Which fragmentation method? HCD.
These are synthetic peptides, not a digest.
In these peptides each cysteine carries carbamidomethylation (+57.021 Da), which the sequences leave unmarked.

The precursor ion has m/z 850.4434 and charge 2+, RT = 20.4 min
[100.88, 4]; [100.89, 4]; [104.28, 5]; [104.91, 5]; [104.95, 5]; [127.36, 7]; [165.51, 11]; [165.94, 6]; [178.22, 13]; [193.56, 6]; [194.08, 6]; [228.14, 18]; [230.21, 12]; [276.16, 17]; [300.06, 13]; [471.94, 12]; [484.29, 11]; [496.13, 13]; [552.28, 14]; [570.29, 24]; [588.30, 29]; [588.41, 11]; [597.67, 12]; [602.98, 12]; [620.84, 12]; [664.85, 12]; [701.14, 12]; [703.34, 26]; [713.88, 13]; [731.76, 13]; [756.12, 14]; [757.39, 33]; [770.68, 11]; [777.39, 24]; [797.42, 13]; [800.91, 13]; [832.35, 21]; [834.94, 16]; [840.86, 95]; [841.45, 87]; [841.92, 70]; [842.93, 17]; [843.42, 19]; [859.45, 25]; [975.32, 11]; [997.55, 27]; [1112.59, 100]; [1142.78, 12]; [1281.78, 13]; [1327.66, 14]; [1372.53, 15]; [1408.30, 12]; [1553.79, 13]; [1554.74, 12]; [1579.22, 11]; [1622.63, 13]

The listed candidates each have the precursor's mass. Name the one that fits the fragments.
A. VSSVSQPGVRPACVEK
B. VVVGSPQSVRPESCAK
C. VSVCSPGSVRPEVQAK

Candidate A. How many b and y ions does each candidate match? 13 for A, 3 for B and 4 for C.

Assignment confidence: 99%
Assignments: 276.16 is y2, 570.29 is b6-H2O, 588.30 is b6, 620.84 is y11++, 703.34 is y6, 713.88 is y13++, 757.39 is y14++, 777.39 is b15++, 800.91 is y15++, 841.45 is b9, 859.45 is y7, 997.55 is b10, 1112.59 is y10, 1553.79 is b15